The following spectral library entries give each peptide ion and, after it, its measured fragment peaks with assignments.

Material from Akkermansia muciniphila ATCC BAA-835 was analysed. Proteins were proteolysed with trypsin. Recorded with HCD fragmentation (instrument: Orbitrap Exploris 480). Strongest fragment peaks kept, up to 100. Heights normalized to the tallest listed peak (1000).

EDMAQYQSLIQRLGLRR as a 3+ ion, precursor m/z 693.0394
- 101.071=104 "imm. Q"
- 102.055=142 "a1"
- 104.053=507 "imm. M"
- 106.048=126
- 120.081=253
- 129.102=550
- 130.086=260
- 136.076=112 "imm. Y"
- 141.102=103
- 147.113=644
- 157.134=81
- 169.097=265
- 175.119=526 "y1"
- 185.129=112
- 217.082=106 "a2"
- 227.067=160 "b2-18"
- 245.077=609 "b2"
- 246.182=250
- 261.124=120
- 268.166=103
- 289.121=92
- 346.142=86
- 358.107=305 "b3-18"
- 362.242=82
- 376.118=305 "b3"
- 401.149=81
- 429.146=158 "b4-18"
- 447.161=105
- 493.268=74
- 503.779=169
- 504.283=250
- 505.298=170
- 506.334=92 "y8^2+"
- 532.303=97
- 538.649=114
- 568.001=143 "y14^3+"
- 570.305=121
- 597.876=90 "y10-17^2+"
- 606.392=313 "y10^2+"
- 608.851=110
- 611.683=391 "y15^3+"
- 627.351=175
- 636.351=96
- 644.360=97
- 650.023=131 "y16^3+"
- 661.903=214 "y11-17^2+"
- 670.417=525 "y11^2+"
- 673.897=119
- 681.364=140
- 683.888=150
- 684.380=360
- 687.036=725 "precursor-18^3+"
- 708.886=77
- 722.433=73
- 732.351=147 "b12^2+"
- 737.934=92
- 742.947=97 "y12-18^2+"
- 743.440=308 "y12-17^2+"
- 751.949=1000 "y12^2+"
- 760.455=85
- 761.462=107
- 766.401=105
- 773.446=91
- 793.447=89
- 798.950=106
- 806.977=83 "y13-18^2+"
- 807.470=360 "y13-17^2+"
- 815.979=717 "y13^2+"
- 822.952=81
- 831.422=148
- 834.474=106
- 842.984=260 "y14-17^2+"
- 851.498=666 "y14^2+"
- 858.479=89
- 874.548=88
- 891.504=73
- 892.508=197
- 908.501=123 "y15-17^2+"
- 917.017=204 "y15^2+"
- 959.483=143
- 969.190=75
- 974.527=106 "y16^2+"
- 1003.590=100
- 1005.555=132
- 1006.552=451
- 1007.557=514
- 1008.561=526
- 1088.526=149
- 1107.601=79
- 1110.604=136
- 1111.600=269
- 1117.621=209
- 1118.643=92
- 1138.598=370
- 1139.599=852
- 1210.680=290
- 1216.695=144
- 1237.660=144
- 1238.668=524
- 1253.707=91
Est. probability: 0.99

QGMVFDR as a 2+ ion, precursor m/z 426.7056
- 101.071=87 "a1"
- 102.055=44
- 104.053=370 "imm. M"
- 112.087=33 "imm. R-17"
- 120.081=106 "imm. F"
- 129.102=274
- 130.066=25
- 130.086=58
- 136.076=198
- 140.082=76
- 141.066=33
- 147.113=93
- 157.134=46
- 158.092=66 "a2"
- 159.091=66
- 168.077=184 "b2-18"
- 169.061=35 "b2-17"
- 171.149=52
- 173.129=34
- 175.119=424 "y1"
- 185.128=28
- 185.165=22
- 186.088=52 "b2"
- 186.125=52
- 203.121=59
- 204.112=21
- 204.135=273
- 212.103=27
- 224.103=33
- 245.642=84
- 253.135=23
- 261.092=27
- 263.103=21 "int. FD"
- 268.646=39 "y4^2+"
- 273.121=39 "y2-17"
- 278.153=31
- 288.175=25
- 288.676=58
- 290.146=180 "y2"
- 294.154=35
- 295.680=21
- 299.117=57 "b3-18"
- 300.101=161 "b3-17"
- 303.145=53
- 309.678=22
- 316.663=37
- 317.128=37 "b3"
- 317.219=126
- 320.172=52
- 322.188=43
- 332.130=32
- 335.669=51
- 353.217=23
- 359.670=22
- 371.175=92
- 373.669=43
- 377.195=22
- 388.256=236
- 393.224=56
- 394.187=26
- 398.183=66 "b4-18"
- 399.173=24 "b4-17"
- 404.194=27
- 417.225=42
- 417.700=932 "precursor-18^2+"
- 420.188=46 "y3-17"
- 421.219=158
- 437.135=27
- 437.214=1000 "y3"
- 437.291=29
- 469.253=28
- 487.298=21
- 488.293=39
- 489.291=58
- 490.284=24
- 499.284=68
- 517.298=151
- 535.298=27
- 536.283=471 "y4"
- 540.817=20
- 545.253=24 "b5-18"
- 556.296=30
- 558.321=21
- 559.320=33
- 565.267=23
- 575.342=38
- 576.343=65
- 604.323=55
- 618.347=21
- 632.316=354
- 634.359=30
- 648.339=62
- 658.332=257
- 660.286=68 "b6-18"
- 666.320=52
- 667.324=301 "y5"
- 724.344=224 "y6"
- 735.361=66
- 763.348=55
- 875.380=36
Est. probability: 0.99

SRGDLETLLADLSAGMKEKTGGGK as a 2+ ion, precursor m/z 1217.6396
- 110.072=54
- 117.115=43
- 120.081=43
- 129.102=117 "y1-18"
- 135.282=53
- 135.298=151
- 135.336=32
- 135.354=89
- 136.076=29
- 141.103=38
- 143.118=68
- 169.098=54
- 171.113=29
- 175.119=87
- 209.103=35
- 244.167=52
- 284.124=99
- 322.187=44
- 387.276=48
- 399.149=125
- 416.191=69 "b4"
- 419.226=41 "y5"
- 470.190=75
- 553.226=39
- 571.237=36
- 589.340=50
- 624.265=63
- 632.375=29
- 642.278=86
- 658.310=36 "b6"
- 676.370=37 "y7"
- 678.318=39
- 755.362=52
- 827.926=43
- 879.460=38
- 881.491=84
- 882.480=37
- 921.441=32
- 947.972=198
- 962.004=53
- 975.023=157
- 975.523=245
- 985.519=31 "b9"
- 996.492=37
- 1008.528=33 "b19^2+"
- 1018.512=51
- 1032.549=52
- 1045.003=41
- 1045.518=59
- 1054.010=1000
- 1056.562=40 "b10"
- 1059.062=50 "b20^2+"
- 1063.570=35 "y11"
- 1079.057=32 "b21-17^2+"
- 1087.558=32 "b21^2+"
- 1088.580=63
- 1116.076=41 "b22^2+"
- 1144.589=51 "b23^2+"
- 1145.626=52
- 1146.615=39
- 1150.601=33 "y12"
- 1153.593=105 "b11-18"
- 1155.262=39
- 1155.591=29
- 1160.089=76
- 1160.601=130
- 1160.946=68
- 1161.274=56
- 1171.593=129 "b11"
- 1182.093=47
- 1189.609=35
- 1195.612=65
- 1199.611=117
- 1200.595=64
- 1202.634=36
- 1208.125=50
- 1208.624=334 "precursor-18^2+"
- 1209.597=107
- 1212.287=34
- 1213.134=33
- 1227.151=45
- 1263.654=100 "y13"
- 1319.689=85
- 1320.206=192
- 1354.713=41
- 1363.228=298
- 1366.650=34
- 1389.301=33
- 1419.766=90
- 1420.265=198
- 1421.211=36
- 1441.743=45
- 1455.297=94
- 1491.332=30
- 1505.805=69
- 1541.348=38
- 1541.816=75
- 1599.344=35
- 1656.850=49
- 1738.823=30
Est. probability: 0.99

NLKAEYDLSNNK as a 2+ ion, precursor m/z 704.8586
- 110.071=30
- 117.058=25
- 129.102=1000 "y1-18"
- 130.087=33 "y1-17"
- 147.113=76 "y1"
- 155.118=54
- 173.092=59 "int. AE-28"
- 175.119=48
- 183.113=79
- 200.139=630 "a2"
- 201.087=87 "int. AE"
- 217.134=19
- 226.118=48
- 228.134=168 "b2"
- 242.186=67 "int. LK"
- 244.128=41 "y2-17"
- 245.129=60
- 252.170=77
- 261.156=96 "y2"
- 272.125=34
- 280.130=18
- 294.181=19
- 323.137=34
- 323.208=25
- 329.181=19 "int. KAE"
- 338.219=20 "b3-18"
- 339.203=59 "b3-17"
- 341.146=26
- 356.230=54 "b3"
- 358.172=46 "y3-17"
- 363.213=25
- 373.172=20
- 375.199=112 "y3"
- 377.182=296
- 409.256=50 "b4-18"
- 410.167=46
- 410.243=46 "b4-17"
- 426.215=54
- 427.266=174 "b4"
- 428.179=24
- 445.205=42 "y4-17"
- 462.230=192 "y4"
- 479.178=23 "int. AEYD"
- 505.276=71
- 518.754=24
- 525.292=40
- 539.281=21 "b5-17"
- 541.263=18
- 556.310=94 "b5"
- 557.306=20 "y5-18"
- 558.286=28 "y5-17"
- 569.274=19
- 573.334=23
- 574.269=23
- 575.315=195 "y5"
- 582.290=25 "y10-18^2+"
- 582.780=74 "y10-17^2+"
- 591.293=514 "y10^2+"
- 592.259=35
- 596.285=19
- 604.796=31
- 607.273=34
- 647.834=84 "y11^2+"
- 652.827=117
- 678.824=23
- 679.311=29
- 687.339=62
- 687.827=49
- 688.356=130
- 690.343=126 "y6"
- 695.847=57 "precursor-18^2+"
- 696.345=198 "precursor-17^2+"
- 719.372=34 "b6"
- 720.367=57
- 730.349=20
- 807.388=28
- 834.400=110 "b7"
- 836.381=20 "y7-17"
- 851.416=114
- 853.405=232 "y7"
- 921.435=19
- 947.484=54 "b8"
- 964.429=39 "y8-18"
- 979.464=31
- 982.447=304 "y8"
- 1018.463=18
- 1019.449=33
- 1034.508=33 "b9"
- 1035.485=60
- 1036.478=196
- 1053.485=875 "y9"
- 1137.538=56
- 1138.559=25
- 1147.531=21
- 1148.556=31 "b10"
- 1163.562=24 "y10-18"
- 1164.551=50 "y10-17"
- 1181.582=353 "y10"
- 1208.574=33
- 1263.596=27
Est. probability: 0.99